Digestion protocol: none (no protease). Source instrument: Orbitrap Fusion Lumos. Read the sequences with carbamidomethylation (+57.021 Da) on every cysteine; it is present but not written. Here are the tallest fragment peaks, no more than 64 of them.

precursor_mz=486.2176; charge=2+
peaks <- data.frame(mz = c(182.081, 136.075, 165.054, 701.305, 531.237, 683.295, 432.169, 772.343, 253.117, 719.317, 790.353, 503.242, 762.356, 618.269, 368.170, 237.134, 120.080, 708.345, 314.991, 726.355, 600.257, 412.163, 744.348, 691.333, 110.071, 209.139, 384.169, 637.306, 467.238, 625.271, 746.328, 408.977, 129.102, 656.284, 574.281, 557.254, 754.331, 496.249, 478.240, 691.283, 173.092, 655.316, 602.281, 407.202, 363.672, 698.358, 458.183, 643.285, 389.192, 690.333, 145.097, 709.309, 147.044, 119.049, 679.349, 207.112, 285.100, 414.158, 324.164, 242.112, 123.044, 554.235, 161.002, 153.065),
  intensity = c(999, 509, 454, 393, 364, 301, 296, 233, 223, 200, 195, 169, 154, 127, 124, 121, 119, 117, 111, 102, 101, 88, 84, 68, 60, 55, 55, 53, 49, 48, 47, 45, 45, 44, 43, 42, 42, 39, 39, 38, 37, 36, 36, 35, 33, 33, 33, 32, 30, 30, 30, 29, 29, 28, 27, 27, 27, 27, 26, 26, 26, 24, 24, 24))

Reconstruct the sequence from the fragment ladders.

Precursor record: m/z 486.2176 | charge 2+ | neutral mass 970.421 Da.

Series: b; read from: N-terminus; start: a proton (1.007):
b ion 432.169: +431.162 = unidentified residues
b ion 531.237: +99.068 = V
b ion 618.269: +87.032 = S
b ion 719.317: +101.048 = T
b ion 790.353: +71.036 = A
Subtracting water and the last b ion from MH+: 163.06 = Y

That gives {431.162}VSTAY; these steps do not settle the rest.

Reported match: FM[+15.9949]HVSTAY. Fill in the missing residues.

FM[+15.9949]H accounts for the 431.162 gap (calc. 431.163).
The peptide's calculated mass is 970.422 Da.

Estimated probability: 99%
Peak annotations:
y1: 182.081
y2: 253.117
b3: 432.169
b4: 531.237
b5: 618.269
b6: 719.317
b7: 790.353
b3-CH4SO: 368.170
b3-H2O: 414.158
b4-CH4SO: 467.238
b5-H2O: 600.257
b6-CH4SO: 655.316
b6-H2O: 701.305
b7-CH4SO: 726.355
b7-H2O: 772.343
a4: 503.242
a7: 762.356
internal TA-CO: 145.097
internal TA: 173.092
internal HV-CO: 209.139
internal HV: 237.134
internal M[+15.9949]H: 285.100
internal HVS: 324.164
internal M[+15.9949]HV: 384.169
imm(H): 110.071
imm(F): 120.080
imm(Y): 136.075